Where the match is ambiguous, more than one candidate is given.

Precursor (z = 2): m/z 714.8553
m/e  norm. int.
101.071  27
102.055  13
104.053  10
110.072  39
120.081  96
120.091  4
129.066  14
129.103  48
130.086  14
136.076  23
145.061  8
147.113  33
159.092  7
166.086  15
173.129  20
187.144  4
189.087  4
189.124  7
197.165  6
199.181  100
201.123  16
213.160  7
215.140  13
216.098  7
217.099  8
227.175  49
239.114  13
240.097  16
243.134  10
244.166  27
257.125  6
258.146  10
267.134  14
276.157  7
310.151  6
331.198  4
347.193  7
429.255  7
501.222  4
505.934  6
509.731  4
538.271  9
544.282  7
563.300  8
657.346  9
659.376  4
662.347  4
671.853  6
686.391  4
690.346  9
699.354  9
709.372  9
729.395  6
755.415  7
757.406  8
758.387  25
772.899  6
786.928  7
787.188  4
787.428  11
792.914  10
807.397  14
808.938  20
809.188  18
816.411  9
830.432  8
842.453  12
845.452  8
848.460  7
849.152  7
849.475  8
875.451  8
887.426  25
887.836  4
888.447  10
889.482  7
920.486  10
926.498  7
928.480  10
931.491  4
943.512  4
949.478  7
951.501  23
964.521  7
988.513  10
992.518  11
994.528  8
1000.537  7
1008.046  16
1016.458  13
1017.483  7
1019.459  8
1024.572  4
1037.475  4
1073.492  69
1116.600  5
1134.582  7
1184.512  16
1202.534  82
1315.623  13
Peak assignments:
ion	m/z
y1	166.086
y2	267.134
y5	657.346
y6	758.387
y7	887.426
y8	1016.458
y9	1073.492
y10	1202.534
y11	1315.623
b2	227.175
b8	928.480
b9^2	538.271
y10-18	1184.512
a2	199.181
imm. E	102.055
imm. F	120.081
ID: LLEGEETRFSTF [99%]
Theoretical neutral mass: 1427.6933 Da | Cleavages seen: 11 of 11 | From protein: Neurofilament medium polypeptide (Nefm, P08553) | Peptide ends: one end was not made by the enzyme | Order not fixed by the main ion series: none

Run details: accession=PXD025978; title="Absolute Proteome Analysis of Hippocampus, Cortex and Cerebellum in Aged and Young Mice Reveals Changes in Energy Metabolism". The sample originates from Mus musculus. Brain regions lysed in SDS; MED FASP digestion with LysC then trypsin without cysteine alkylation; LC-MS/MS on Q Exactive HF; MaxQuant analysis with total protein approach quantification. Sample conditions: strain: C57BL/10J; extract: SDS lysate, MED FASP LysC and trypsin digest. Digestion enzyme: trypsin. The peptide ions were fragmented by HCD; the mass spectrometer was Q Exactive HF.